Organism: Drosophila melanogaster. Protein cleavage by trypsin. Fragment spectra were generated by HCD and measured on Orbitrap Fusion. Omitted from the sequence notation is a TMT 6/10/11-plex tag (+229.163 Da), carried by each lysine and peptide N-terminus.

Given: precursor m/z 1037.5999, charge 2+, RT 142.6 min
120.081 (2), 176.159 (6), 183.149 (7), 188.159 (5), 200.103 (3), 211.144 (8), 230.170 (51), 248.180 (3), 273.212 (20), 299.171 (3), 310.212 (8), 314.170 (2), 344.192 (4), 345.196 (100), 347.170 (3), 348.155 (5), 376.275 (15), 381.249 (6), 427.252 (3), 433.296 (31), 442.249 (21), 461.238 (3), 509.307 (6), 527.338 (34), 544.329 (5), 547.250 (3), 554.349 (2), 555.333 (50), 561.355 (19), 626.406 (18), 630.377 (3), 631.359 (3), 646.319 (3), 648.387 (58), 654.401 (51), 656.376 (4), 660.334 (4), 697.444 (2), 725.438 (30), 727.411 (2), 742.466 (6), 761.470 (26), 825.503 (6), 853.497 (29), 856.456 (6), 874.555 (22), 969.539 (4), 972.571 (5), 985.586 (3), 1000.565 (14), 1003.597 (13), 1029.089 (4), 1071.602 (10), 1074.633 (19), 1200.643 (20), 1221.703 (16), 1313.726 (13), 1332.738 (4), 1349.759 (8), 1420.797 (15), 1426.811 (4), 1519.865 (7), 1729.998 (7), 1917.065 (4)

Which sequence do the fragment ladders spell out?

The 2+ precursor ion, m/z 1037.5999, has neutral mass 2073.185 Da.

Series: y; read from: C-terminus; start: water plus a proton (19.018):
y1 376.275: +357.257 = K(+229.16)
y2 433.296: +57.021 = G
y3 561.355: +128.059 = Q
y4 648.387: +87.032 = S
y5 761.470: +113.083 = L/I
y6 874.555: +113.085 = L/I
y7 1003.597: +129.042 = E
y8 1074.633: +71.036 = A
y9 1221.703: +147.070 = F
y10 1349.759: +128.056 = Q
y11 1420.797: +71.038 = A
y12 1519.865: +99.068 = V
y14 1729.998: +210.133 = a mass that would fit L/I + P
From the end of the y ladder to the whole peptide (MH+): 344.19 = D with the terminal +229.16

b series, reading in from the N-terminus, initial value a proton (1.007):
b1 345.196: +344.189 = D with the terminal +229.16
b2 442.249: +97.053 = P
b3 555.333: +113.084 = L/I
b4 654.401: +99.068 = V
b5 725.438: +71.037 = A
b6 853.497: +128.059 = Q
b7 1000.565: +147.068 = F
b8 1071.602: +71.037 = A
b9 1200.643: +129.041 = E
b10 1313.726: +113.083 = L/I
b11 1426.811: +113.085 = L/I

DPIVAQFAELISQGK is the matched peptide, and its calculated mass is 2073.188 Da. The masses do not tell L from I, so that choice is not read from the ladders.

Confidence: very strong
Explained peaks:
* 345.196 = b1
* 648.387 = y4
* 230.170 = tag ion
* 654.401 = b4
* 555.333 = b3
* 527.338 = a3
* 433.296 = y2
* 725.438 = b5
* 853.497 = b6
* 761.470 = y5
* 874.555 = y6
* 442.249 = b2
* 1200.643 = b9
* 561.355 = y3
* 1074.633 = y8
* 626.406 = a4
* 1221.703 = y9
* 1420.797 = y11
* 376.275 = y1
* 1000.565 = b7
* 1003.597 = y7
* 1313.726 = b10
* 1071.602 = b8
* 211.144 = int(PI)
* 1349.759 = y10
* 310.212 = int(PIV)
* 1729.998 = y14
* 183.149 = int(PI-CO)
* 1519.865 = y12
* 509.307 = int(PIVAQ)
* 825.503 = a6
* 381.249 = int(PIVA)
* 972.571 = a7
* 544.329 = y3-NH3
* 348.155 = int(FAE)
* 1426.811 = b11
* 1029.089 = precursor-NH3(2+)
* 1332.738 = y10-NH3
* 656.376 = int(PIVAQF)
* 347.170 = int(AQF)
* 200.103 = int(AQ)
* 461.238 = int(FAEL)
* 427.252 = int(AELI)
* 299.171 = int(VAQ)
* 985.586 = y7-H2O
* 631.359 = y4-NH3
* 630.377 = y4-H2O
* 697.444 = a5
* 120.081 = immonium F
* 314.170 = int(AEL)